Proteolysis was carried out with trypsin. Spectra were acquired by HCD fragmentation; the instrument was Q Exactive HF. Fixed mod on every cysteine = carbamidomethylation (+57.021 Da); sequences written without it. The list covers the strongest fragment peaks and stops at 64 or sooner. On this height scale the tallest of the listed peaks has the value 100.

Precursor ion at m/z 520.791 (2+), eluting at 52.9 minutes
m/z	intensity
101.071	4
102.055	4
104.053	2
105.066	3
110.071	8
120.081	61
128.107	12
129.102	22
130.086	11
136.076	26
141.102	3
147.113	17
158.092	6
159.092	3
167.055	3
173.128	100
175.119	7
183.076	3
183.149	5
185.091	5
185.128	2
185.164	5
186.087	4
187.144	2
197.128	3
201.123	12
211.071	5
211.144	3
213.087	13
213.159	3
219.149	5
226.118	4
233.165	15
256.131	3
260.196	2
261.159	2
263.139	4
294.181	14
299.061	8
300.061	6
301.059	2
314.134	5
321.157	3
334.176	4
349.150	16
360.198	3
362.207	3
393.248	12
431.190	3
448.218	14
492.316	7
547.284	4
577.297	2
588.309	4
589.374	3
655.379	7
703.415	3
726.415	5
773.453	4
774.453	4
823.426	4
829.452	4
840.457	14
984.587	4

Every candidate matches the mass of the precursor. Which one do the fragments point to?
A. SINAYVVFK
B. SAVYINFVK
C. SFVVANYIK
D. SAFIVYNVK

A, that is, SINAYVVFK. The b and y ions that match come to 8 for A, 2 for B, 3 for C and 1 for D.

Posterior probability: 99%
Fragment ions:
a(2)	173.13
imm. F	120.08
imm. Y	136.08
y(1)-H2O	129.10
y(1)	147.11
int(NAY)	349.15
y(7)	840.46
y(2)	294.18
int(NAYV)	448.22
y(3)	393.25
b(2)	201.12
y(1)-NH3	130.09
y(5)	655.38
y(4)	492.32
int(NA-CO)	158.09
y(6)	726.42
int(NA)	186.09
y(7)-NH3	823.43
int(AYV)	334.18
int(YV)	263.14
int(YVV)	362.21